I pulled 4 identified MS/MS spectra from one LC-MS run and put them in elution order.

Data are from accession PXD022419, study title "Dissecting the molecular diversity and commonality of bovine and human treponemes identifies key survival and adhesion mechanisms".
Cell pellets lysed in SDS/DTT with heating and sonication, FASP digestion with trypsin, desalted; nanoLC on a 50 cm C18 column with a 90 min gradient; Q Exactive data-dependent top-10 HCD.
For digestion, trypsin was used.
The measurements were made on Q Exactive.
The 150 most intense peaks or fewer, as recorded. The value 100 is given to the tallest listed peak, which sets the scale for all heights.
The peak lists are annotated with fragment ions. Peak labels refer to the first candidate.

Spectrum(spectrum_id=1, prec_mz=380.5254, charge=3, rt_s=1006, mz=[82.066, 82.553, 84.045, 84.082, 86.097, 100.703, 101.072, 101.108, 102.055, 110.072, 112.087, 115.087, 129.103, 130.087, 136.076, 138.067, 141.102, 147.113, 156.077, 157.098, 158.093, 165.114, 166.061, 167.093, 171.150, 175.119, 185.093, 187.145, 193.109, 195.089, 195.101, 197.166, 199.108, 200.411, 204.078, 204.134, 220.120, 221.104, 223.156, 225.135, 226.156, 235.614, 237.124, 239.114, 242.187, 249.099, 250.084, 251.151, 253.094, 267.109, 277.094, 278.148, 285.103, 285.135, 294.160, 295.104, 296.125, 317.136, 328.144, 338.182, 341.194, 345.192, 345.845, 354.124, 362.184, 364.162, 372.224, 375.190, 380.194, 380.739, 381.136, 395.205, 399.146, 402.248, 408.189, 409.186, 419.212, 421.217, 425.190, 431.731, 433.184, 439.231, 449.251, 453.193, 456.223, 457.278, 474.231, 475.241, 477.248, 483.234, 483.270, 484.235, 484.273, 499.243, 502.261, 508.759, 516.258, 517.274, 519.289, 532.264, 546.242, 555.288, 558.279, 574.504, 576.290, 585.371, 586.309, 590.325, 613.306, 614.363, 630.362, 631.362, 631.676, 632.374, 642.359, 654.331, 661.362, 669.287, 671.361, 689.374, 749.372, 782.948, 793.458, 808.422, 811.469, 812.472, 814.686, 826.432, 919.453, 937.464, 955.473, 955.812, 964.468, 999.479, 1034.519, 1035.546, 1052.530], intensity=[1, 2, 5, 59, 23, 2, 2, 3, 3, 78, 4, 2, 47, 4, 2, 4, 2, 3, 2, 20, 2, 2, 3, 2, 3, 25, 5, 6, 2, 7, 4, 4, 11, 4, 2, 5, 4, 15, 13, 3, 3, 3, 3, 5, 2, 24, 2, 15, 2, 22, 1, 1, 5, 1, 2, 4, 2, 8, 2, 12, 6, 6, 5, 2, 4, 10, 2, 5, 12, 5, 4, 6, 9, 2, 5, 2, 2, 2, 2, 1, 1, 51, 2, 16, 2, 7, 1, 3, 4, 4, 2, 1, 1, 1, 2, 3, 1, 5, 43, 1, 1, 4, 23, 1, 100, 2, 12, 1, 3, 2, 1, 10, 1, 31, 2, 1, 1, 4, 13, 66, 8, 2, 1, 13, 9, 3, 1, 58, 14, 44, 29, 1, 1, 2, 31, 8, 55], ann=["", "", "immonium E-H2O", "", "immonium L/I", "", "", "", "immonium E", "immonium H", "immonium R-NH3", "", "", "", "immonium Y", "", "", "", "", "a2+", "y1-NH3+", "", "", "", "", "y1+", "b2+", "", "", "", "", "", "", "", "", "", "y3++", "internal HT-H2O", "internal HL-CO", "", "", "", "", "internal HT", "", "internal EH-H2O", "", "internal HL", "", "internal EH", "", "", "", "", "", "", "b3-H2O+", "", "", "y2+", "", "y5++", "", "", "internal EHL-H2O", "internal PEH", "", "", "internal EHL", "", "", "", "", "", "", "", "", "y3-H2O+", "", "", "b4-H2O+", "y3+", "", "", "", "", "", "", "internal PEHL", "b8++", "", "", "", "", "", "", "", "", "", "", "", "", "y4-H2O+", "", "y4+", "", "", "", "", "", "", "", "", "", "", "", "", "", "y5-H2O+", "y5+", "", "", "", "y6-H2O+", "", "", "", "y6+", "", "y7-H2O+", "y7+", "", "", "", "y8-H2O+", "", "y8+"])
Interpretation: SPEHLHTYR 0.99

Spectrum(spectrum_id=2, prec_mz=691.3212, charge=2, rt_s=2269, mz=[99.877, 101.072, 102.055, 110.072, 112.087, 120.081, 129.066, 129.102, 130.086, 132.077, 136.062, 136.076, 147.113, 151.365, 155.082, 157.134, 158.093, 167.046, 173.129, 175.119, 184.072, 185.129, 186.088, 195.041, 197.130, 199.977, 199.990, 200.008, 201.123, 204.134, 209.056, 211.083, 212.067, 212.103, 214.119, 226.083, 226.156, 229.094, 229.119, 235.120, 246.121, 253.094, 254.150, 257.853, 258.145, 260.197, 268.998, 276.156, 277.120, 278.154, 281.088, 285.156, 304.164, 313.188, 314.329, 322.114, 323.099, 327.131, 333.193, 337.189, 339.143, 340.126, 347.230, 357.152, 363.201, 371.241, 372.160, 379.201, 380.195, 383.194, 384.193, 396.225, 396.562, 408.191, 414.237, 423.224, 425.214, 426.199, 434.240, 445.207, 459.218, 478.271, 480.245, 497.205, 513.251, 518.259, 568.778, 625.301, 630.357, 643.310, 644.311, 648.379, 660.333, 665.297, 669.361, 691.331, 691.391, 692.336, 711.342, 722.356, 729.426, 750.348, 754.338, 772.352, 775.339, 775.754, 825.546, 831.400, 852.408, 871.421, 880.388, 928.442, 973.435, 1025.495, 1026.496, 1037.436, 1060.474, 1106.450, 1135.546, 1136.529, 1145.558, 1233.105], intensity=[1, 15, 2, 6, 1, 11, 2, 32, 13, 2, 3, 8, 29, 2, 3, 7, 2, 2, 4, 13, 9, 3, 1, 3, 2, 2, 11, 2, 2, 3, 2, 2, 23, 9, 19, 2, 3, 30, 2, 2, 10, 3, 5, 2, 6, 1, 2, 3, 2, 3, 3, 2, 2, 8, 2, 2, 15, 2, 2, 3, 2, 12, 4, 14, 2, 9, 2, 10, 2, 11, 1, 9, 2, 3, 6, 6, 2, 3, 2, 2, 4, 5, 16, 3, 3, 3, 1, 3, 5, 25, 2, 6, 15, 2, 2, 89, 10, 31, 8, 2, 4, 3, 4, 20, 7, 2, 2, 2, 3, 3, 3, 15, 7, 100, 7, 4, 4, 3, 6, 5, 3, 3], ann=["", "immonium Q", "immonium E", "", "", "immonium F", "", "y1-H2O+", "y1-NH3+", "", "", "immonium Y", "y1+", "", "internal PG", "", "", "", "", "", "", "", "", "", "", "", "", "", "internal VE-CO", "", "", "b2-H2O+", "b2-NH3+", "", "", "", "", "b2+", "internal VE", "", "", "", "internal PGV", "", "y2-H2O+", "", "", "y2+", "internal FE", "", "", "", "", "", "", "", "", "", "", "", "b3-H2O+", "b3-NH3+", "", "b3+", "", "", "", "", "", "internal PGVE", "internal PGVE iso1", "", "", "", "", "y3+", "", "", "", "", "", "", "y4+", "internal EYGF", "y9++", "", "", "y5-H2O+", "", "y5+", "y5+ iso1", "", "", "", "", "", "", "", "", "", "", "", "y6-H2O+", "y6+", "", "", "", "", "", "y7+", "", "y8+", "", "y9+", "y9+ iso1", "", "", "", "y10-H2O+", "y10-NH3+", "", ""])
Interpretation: NNQPGVEYGFEK 0.99

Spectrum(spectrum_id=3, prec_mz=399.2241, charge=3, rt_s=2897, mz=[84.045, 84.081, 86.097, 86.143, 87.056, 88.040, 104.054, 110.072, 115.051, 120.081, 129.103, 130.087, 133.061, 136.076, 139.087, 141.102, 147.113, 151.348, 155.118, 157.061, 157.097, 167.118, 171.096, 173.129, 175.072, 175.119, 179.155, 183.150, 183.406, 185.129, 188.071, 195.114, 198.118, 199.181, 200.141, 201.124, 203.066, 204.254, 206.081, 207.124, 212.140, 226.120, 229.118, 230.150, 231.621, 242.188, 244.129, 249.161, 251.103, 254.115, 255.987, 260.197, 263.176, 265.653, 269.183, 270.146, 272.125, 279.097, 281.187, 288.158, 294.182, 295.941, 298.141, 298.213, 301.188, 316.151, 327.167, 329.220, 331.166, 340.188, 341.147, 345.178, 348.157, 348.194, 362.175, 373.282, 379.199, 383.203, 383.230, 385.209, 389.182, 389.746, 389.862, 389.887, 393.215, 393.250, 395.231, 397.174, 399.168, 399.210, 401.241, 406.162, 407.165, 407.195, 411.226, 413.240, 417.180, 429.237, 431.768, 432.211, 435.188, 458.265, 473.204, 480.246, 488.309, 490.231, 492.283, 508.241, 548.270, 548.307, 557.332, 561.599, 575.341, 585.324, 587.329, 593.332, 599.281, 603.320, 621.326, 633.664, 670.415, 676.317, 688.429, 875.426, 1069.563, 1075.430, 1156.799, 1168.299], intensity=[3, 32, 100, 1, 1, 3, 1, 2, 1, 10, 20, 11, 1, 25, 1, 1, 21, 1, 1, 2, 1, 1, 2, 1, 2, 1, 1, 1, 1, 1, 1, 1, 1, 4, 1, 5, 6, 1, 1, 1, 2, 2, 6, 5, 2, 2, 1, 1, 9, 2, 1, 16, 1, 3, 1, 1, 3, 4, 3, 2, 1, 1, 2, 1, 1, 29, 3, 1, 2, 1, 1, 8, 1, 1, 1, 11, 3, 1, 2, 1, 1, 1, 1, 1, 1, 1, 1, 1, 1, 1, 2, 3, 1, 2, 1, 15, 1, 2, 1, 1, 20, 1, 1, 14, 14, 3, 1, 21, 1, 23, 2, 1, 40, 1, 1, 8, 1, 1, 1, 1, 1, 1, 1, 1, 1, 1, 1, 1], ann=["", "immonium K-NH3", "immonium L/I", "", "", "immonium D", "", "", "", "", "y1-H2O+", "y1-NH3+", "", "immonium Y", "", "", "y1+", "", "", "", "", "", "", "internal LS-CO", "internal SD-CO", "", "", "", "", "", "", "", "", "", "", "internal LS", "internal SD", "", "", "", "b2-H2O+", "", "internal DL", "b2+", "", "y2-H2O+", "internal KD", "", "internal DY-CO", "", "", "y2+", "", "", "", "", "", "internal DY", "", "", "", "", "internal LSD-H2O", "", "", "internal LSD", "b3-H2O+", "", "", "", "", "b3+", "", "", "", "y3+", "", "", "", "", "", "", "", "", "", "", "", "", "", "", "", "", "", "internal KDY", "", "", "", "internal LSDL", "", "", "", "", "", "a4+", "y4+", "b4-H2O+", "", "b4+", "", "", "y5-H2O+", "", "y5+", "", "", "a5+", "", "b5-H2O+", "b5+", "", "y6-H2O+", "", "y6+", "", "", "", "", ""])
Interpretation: TKDYLSDLIK 0.99

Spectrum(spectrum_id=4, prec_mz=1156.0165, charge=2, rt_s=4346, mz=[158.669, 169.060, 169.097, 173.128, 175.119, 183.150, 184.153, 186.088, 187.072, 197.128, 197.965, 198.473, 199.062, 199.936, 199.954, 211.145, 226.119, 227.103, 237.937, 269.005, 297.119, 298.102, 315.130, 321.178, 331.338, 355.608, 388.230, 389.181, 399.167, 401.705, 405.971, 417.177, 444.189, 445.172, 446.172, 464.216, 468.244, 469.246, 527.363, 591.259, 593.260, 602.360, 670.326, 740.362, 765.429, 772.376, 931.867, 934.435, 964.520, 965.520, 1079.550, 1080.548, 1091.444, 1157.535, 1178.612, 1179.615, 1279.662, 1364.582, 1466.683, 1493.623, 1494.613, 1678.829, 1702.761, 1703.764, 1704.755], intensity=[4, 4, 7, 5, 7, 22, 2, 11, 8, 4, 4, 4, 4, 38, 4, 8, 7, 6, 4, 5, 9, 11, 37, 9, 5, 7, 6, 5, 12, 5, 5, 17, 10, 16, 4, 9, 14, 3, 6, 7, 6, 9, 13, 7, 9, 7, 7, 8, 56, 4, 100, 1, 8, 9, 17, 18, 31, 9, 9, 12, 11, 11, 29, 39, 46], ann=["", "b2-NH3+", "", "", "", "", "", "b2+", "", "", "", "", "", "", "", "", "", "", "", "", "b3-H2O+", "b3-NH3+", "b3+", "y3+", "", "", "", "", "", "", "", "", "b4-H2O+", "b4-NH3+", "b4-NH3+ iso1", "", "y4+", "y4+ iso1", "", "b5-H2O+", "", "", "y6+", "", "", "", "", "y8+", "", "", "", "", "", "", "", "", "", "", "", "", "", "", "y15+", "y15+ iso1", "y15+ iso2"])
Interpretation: QGEFFPIEEGENYTAMFSSK 0.90